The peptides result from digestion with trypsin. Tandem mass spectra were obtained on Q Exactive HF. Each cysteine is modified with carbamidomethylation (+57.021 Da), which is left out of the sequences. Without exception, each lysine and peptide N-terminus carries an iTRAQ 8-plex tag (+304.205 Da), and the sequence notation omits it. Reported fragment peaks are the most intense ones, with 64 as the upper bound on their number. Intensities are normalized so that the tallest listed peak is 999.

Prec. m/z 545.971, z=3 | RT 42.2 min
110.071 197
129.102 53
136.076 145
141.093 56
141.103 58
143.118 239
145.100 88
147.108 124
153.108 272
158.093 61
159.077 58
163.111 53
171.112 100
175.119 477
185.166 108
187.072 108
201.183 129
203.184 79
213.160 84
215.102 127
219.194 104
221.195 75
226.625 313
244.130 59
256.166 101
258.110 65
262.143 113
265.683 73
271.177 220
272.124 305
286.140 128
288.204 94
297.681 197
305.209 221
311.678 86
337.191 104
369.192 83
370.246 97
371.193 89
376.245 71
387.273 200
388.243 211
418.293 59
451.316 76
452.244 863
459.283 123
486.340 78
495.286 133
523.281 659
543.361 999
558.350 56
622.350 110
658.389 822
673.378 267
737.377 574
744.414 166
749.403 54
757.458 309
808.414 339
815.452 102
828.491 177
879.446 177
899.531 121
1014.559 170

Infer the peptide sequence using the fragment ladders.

The precursor's neutral mass is 1634.891 Da, given m/z 545.971 and charge 3+.

From the C-terminus, the y series, with water plus one proton (19.018) as its origin:
y1 175.119: +156.101 = R
y2 288.204: +113.085 = L/I
y3 387.273: +99.069 = V
y4 486.340: +99.067 = V
y5 543.361: +57.021 = G
y6 658.389: +115.028 = D
y7 757.458: +99.069 = V
y8 828.491: +71.033 = A
y9 899.531: +71.040 = A
y10 1014.559: +115.028 = D
Delta (MH+ - last y): 621.34 = a mass that would fit M + W, after taking off the terminal +304.21

b series read N-terminus first; origin at a proton (1.007):
b1 452.244: +451.237 = M(+15.99) with the terminal +304.21
b2 523.281: +71.037 = A
b3 622.350: +99.069 = V
b4 737.377: +115.027 = D
b5 808.414: +71.037 = A
b6 879.446: +71.032 = A

Matched to M[Oxidation]AVDAAVDGVVIR, 1634.897 Da calc. The mass differences alone cannot distinguish L from I.

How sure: 99%
Annotated peaks:
- y1, 175.119
- y2, 288.204
- y3, 387.273
- y4, 486.340
- y5, 543.361
- y6, 658.389
- y7, 757.458
- y8, 828.491
- y9, 899.531
- y10, 1014.559
- b1, 452.244
- b2, 523.281
- b3, 622.350
- b4, 737.377
- b5, 808.414
- b6, 879.446
- y1-NH3, 158.093
- y2-NH3, 271.177
- y3-NH3, 370.246
- b4-CH4SO, 673.378
- b6-CH4SO, 815.452
- a2, 495.286
- internal AV-CO, 143.118
- internal DA-CO, 159.077
- internal AV, 171.112
- internal VI-CO, 185.166
- internal DA, 187.072
- internal VI, 213.160
- internal VD, 215.102
- internal GVV, 256.166
- internal DAA, 258.110
- internal VDG, 272.124
- internal AVD, 286.140
- internal VDGV, 371.193